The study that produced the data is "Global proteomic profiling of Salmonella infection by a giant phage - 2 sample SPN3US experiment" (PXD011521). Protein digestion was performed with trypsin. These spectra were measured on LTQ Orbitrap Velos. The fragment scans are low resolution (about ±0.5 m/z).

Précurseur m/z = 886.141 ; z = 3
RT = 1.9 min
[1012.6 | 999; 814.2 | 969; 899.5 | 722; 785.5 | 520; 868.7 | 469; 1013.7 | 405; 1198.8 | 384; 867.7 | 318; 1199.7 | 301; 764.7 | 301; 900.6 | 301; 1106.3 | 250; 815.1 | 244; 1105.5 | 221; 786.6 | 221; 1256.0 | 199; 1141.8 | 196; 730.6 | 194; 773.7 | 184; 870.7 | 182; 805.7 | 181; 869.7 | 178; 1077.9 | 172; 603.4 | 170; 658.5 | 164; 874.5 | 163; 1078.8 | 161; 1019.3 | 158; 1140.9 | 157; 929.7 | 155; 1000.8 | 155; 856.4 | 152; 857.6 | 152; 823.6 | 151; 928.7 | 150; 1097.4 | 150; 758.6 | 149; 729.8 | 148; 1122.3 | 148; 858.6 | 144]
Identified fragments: 785.5 y7+, 899.5 y8+, 1012.6 y9+, 1105.5 y21++, 658.5 b6+, 773.7 b15++, 1256.0 b24++, 764.7 b15-H2O++, 814.2 b16-H2O++, 870.7 b17-H2O++, 1140.9 b22-H2O++, 729.8 b14++ or y13++, 1198.8 y11+ or y23++, 786.6 y7+ M+1, 900.6 y8+ M+1, 1013.7 y9+ M+1
Best hit: LFSVPNPGAAEDFLSVINPESLVIK
How sure: strong
Elemental formula: C123H194N28O37
Calculated monoisotopic mass: 2655.4160 Da
Backbone bonds with an ion: 7 of 24
Order taken from the database: L1-V4, P5-N6, P7-S15, P19-I24